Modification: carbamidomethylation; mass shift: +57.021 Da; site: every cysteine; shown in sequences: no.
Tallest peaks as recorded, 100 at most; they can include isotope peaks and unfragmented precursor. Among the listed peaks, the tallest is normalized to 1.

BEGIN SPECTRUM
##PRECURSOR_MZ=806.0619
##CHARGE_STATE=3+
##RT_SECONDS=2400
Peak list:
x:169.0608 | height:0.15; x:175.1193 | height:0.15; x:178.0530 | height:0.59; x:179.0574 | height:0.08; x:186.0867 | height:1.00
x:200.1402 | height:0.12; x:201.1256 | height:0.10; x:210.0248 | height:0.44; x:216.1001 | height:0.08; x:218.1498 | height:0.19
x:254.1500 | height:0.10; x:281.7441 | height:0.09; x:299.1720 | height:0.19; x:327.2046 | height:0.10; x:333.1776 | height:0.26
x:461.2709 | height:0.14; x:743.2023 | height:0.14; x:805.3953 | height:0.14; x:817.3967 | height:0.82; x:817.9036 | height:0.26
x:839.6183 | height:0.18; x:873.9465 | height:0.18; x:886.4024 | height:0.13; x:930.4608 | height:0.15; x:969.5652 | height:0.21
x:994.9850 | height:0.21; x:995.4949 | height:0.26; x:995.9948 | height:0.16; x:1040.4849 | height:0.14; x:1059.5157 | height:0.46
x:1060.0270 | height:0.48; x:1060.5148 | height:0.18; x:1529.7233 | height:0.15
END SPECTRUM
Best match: ANLENQIAEAEERGEMAVKDAK
Probability: 0.90
Calculated mass: 2415.1700 Da | Backbone bonds with an ion: 8 of 21 | Order not fixed by the main ion series: A1-N2, N5-Q6, A8-V18, A21-K22
Fragment assignments:
ion	m/z
b2-17	169.0608
b2	186.0867
y2-18	200.1402
y2-17	201.1256
y2	218.1498
b3	299.1720
y3	333.1776
y4	461.2709
y15(2+)	817.3967
y15(2+) 13C	817.9036
y16(2+)	873.9465
y9-18	930.4608
y18(2+)	994.9850
y18(2+) 13C	995.4949
y18(2+) 13C2	995.9948
y19(2+)	1059.5157

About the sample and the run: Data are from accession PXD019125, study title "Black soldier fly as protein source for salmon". Species: Salmo salar. The sample: material: skin mucus; time: 7 weeks of feeding. The enzyme used for digestion was trypsin. How were the spectra acquired? On Q Exactive, using HCD.